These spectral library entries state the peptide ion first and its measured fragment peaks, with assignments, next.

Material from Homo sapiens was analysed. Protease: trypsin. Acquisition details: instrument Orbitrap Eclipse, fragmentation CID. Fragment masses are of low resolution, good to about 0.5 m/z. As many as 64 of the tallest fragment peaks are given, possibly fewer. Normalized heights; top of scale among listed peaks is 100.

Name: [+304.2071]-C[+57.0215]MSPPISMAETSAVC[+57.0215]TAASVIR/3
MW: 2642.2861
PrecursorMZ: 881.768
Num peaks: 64
288.2 12 y2
387.2 18 y3
451.4 8
474.3 56 y4
475.2 17 y4 iso1
539.5 10
545.3 34 y5
546.3 10 y5 iso1
596.0 19
605.2 8
616.4 21 y6
617.5 10 y6 iso1
640.5 37 b9++
658.7 21
683.4 48 b3
684.4 10 b3 iso1
704.9 52 b10++
717.4 21 y7
718.5 21
737.5 9
746.6 25 b11-H2O++
755.6 51 b11++
756.4 14
768.3 12
780.8 26
781.5 41
790.1 54 b12-H2O++
816.5 23
817.2 8
825.6 100 b13-H2O++
827.7 8 y16++
834.6 9 b13++
845.9 8
859.4 11 b5-H2O or y8-H2O
860.6 17
861.4 10
938.5 12
969.5 13
976.6 65 y9
977.5 45 y9 iso1
990.5 22 b6
991.5 17 b6 iso1
1005.5 11 b16-H2O++
1040.9 17
1041.6 66
1047.6 18 y10
1048.6 21
1050.4 14
1076.8 13 b18-H2O++
1077.6 11
1086.0 84 b18++
1086.7 11
1118.9 8
1120.6 11
1129.7 20
1134.5 15 y11
1135.6 14
1169.9 29
1208.7 15 b8
1209.6 9 b8 iso1
1235.7 61 y12
1243.3 9
1279.9 9
1408.8 8 b10
Posterior probability: 0.99